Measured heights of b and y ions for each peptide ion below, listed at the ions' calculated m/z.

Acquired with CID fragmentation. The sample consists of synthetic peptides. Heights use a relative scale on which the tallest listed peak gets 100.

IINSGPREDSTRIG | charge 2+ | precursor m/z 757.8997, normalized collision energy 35
341.22 / 7 <b_3>;
345.22 / 10 <y_3>;
428.25 / 3 <b_4>;
446.27 / 3 <y_4>;
515.77 / 3 <y_9++>;
533.30 / 90 <y_5>;
544.28 / 7 <y_10++>;
582.32 / 3 <b_6>;
585.79 / 3 <b_11++>;
587.79 / 14 <y_11++>;
644.82 / 3 <y_12++>;
648.33 / 10 <y_6>;
663.84 / 76 <b_12++>;
701.36 / 7 <y_13++>;
720.38 / 17 <b_13++>;
738.43 / 7 <b_7>;
777.37 / 10 <y_7>;
867.47 / 10 <b_8>;
982.50 / 100 <b_9>;
1069.53 / 7 <b_10>

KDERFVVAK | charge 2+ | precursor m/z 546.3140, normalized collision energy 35
208.65 / 5 <y_4++>;
218.15 / 19 <y_2>;
244.13 / 24 <b_2>;
317.22 / 8 <y_3>;
360.23 / 5 <y_6++>;
373.17 / 3 <b_3>;
388.21 / 3 <b_6++>;
416.29 / 5 <y_4>;
424.75 / 100 <y_7++>;
437.74 / 12 <b_7++>;
473.26 / 18 <b_8++>;
482.27 / 57 <y_8++>;
529.27 / 10 <b_4>;
563.36 / 4 <y_5>;
676.34 / 2 <b_5>;
719.46 / 10 <y_6>;
775.41 / 15 <b_6>;
848.50 / 87 <y_7>;
874.48 / 38 <b_7>;
945.52 / 40 <b_8>;
963.53 / 22 <y_8>

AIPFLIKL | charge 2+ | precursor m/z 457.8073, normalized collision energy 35
185.13 / 10 <b_2>;
260.20 / 4 <y_2>;
365.75 / 100 <y_6++>;
392.26 / 8 <b_7++>;
542.33 / 1 <b_5>;
655.42 / 11 <b_6>;
730.49 / 34 <y_6>;
783.51 / 6 <b_7>

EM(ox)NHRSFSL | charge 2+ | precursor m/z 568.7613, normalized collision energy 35
459.70 / 11 <b_7++>;
503.21 / 20 <b_8++>;
504.24 / 6 <y_8++>;
528.19 / 100 <b_4>;
609.34 / 9 <y_5>;
684.29 / 3 <b_5>;
746.39 / 3 <y_6>;
860.44 / 6 <y_7>

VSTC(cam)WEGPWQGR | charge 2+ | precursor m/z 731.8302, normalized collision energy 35
232.14 / 9 <y_2>;
288.16 / 1 <b_3>;
360.20 / 8 <y_3>;
415.20 / 3 <y_7++>;
448.19 / 5 <b_4>;
546.28 / 3 <y_4>;
588.26 / 13 <y_9++>;
634.27 / 9 <b_5>;
638.78 / 36 <y_10++>;
643.33 / 31 <y_5>;
682.30 / 11 <y_11++>;
700.35 / 100 <y_6>;
763.31 / 17 <b_6>;
820.33 / 9 <b_7>;
829.40 / 46 <y_7>;
917.38 / 2 <b_8>;
1015.47 / 32 <y_8>;
1103.46 / 6 <b_9>;
1175.51 / 7 <y_9>;
1231.52 / 16 <b_10>;
1276.55 / 3 <y_10>;
1288.54 / 3 <b_11>

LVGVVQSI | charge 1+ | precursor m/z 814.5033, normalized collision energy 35
270.18 / 5 <b_3>;
347.19 / 27 <y_3>;
369.25 / 49 <b_4>;
446.26 / 38 <y_4>;
468.32 / 65 <b_5>;
545.33 / 3 <y_5>;
596.38 / 100 <b_6>;
602.35 / 34 <y_6>;
683.41 / 85 <b_7>;
701.42 / 9 <y_7>

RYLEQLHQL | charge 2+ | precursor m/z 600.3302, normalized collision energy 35
260.16 / 5 <y_2>;
397.22 / 9 <y_3>;
433.26 / 2 <b_3>;
470.75 / 32 <b_7++>;
510.30 / 2 <y_4>;
534.78 / 100 <b_8++>;
562.30 / 9 <b_4>;
638.36 / 2 <y_5>;
690.36 / 8 <b_5>;
767.40 / 1 <y_6>;
803.44 / 34 <b_6>;
940.50 / 37 <b_7>

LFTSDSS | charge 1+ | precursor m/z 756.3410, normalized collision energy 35
261.16 / 10 <b_2>;
308.11 / 3 <y_3>;
362.21 / 19 <b_3>;
395.14 / 7 <y_4>;
449.24 / 11 <b_4>;
496.19 / 67 <y_5>;
564.27 / 100 <b_5>;
643.26 / 7 <y_6>;
651.30 / 93 <b_6>

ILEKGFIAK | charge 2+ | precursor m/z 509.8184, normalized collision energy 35
147.11 / 3 <y_1>;
218.15 / 9 <y_2>;
227.18 / 23 <b_2>;
239.65 / 9 <y_4++>;
242.66 / 3 <b_4++>;
331.23 / 4 <y_3>;
332.21 / 2 <y_6++>;
356.22 / 8 <b_3>;
396.73 / 15 <y_7++>;
436.77 / 3 <b_8++>;
453.28 / 85 <y_8++>;
478.30 / 9 <y_4>;
484.31 / 3 <b_4>;
535.32 / 39 <y_5>;
541.33 / 1 <b_5>;
663.42 / 36 <y_6>;
688.40 / 5 <b_6>;
792.46 / 100 <y_7>;
801.49 / 14 <b_7>;
872.52 / 25 <b_8>;
905.55 / 12 <y_8>

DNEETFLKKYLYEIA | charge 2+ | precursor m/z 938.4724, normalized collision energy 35
359.12 / 4 <b_3>;
488.16 / 5 <b_4>;
489.23 / 4 <b_8++>;
495.24 / 3 <y_4>;
570.84 / 6 <y_9++>;
589.21 / 9 <b_5>;
608.33 / 2 <y_5>;
691.35 / 7 <b_11++>;
694.89 / 3 <y_11++>;
736.28 / 9 <b_6>;
759.42 / 18 <y_12++>;
771.39 / 5 <y_6>;
772.89 / 10 <b_12++>;
823.94 / 22 <y_13++>;
837.41 / 50 <b_13++>;
849.36 / 16 <b_7>;
880.96 / 68 <y_14++>;
893.95 / 100 <b_14++>;
899.49 / 17 <y_7>;
977.46 / 4 <b_8>;
1027.58 / 11 <y_8>;
1105.55 / 14 <b_9>;
1140.67 / 11 <y_9>;
1268.62 / 8 <b_10>;
1287.73 / 5 <y_10>;
1381.70 / 22 <b_11>;
1388.78 / 7 <y_11>;
1517.82 / 2 <y_12>;
1544.76 / 10 <b_12>;
1673.81 / 2 <b_13>